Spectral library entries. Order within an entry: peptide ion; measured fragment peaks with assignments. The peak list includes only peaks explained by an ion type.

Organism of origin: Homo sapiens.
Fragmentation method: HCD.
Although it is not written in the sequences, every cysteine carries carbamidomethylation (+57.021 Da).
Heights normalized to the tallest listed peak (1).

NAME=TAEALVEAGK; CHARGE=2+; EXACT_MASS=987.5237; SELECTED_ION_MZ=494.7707
129.103 : 0.127 y1-H2O; 145.098 : 1.000 a2; 147.113 : 0.042 y1;
155.082 : 0.055 b2-H2O; 173.093 : 0.854 b2; 185.129 : 0.050 internal-AL;
201.087 : 0.144 internal-AE; 204.135 : 0.097 y2; 229.118 : 0.061 internal-VE;
272.124 : 0.061 internal-AEA; 275.172 : 0.263 y3; 284.125 : 0.043 b3-H2O;
302.135 : 0.181 b3; 308.687 : 0.040 y6++; 314.171 : 0.079 internal-EAL;
373.172 : 0.082 b4; 386.204 : 0.121 y4-H2O; 404.215 : 0.291 y4;
413.241 : 0.049 internal-EALV; 486.258 : 0.044 b5; 503.284 : 0.378 y5;
616.368 : 0.296 y6; 687.405 : 0.573 y7; 798.438 : 0.168 y8-H2O;
816.449 : 0.831 y8; 887.487 : 0.098 y9
Certainty: very strong

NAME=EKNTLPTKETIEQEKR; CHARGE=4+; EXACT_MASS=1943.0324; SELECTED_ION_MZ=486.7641
102.055 : 0.586 a1; 171.112 : 0.336 internal-PT-CO; 175.118 : 0.387 y1;
199.107 : 0.227 internal-PT; 216.097 : 0.189 internal-NT; 240.133 : 0.541 b2-H2O;
303.212 : 0.440 y2; 336.172 : 0.175 y5-H2O++; 432.254 : 0.234 y3;
453.579 : 0.427 y11+++; 455.221 : 0.513 b4-H2O; 482.263 : 0.278 prec-H2O++++;
482.512 : 0.405 prec-NH3++++; 482.765 : 0.279 prec-NH3++++ M+1; 507.763 : 0.187 y8-H2O++;
557.291 : 0.283 internal-PTKET; 560.312 : 0.413 y4; 568.306 : 0.252 b5-H2O;
580.815 : 0.394 y9++; 631.333 : 0.270 y10++; 679.864 : 1.000 y11++;
689.353 : 0.464 y5; 903.481 : 0.273 y7
Certainty: very strong

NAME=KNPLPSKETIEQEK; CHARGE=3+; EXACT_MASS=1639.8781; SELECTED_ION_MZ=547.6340
129.102 : 1.000 y1-H2O; 130.087 : 0.111 y1-NH3; 147.113 : 0.134 y1;
183.149 : 0.218 internal-PL-CO; 185.092 : 0.056 internal-PS; 211.144 : 0.093 internal-PL;
212.103 : 0.070 internal-NP; 226.119 : 0.179 b2-NH3; 243.147 : 0.083 b2;
258.144 : 0.097 y2-H2O; 276.155 : 0.067 y2; 313.187 : 0.105 internal-PSK;
325.188 : 0.091 internal-NPL; 386.205 : 0.065 y3-H2O; 387.189 : 0.076 y3-NH3;
404.214 : 0.054 y3; 436.257 : 0.071 b4-NH3; 515.246 : 0.080 y4-H2O;
533.256 : 0.143 y4; 594.809 : 0.187 y10++; 646.343 : 0.087 y5;
747.390 : 0.203 y6; 858.421 : 0.063 y7-H2O; 876.432 : 0.201 y7;
1091.560 : 0.072 y9; 1188.613 : 0.216 y10
Certainty: very strong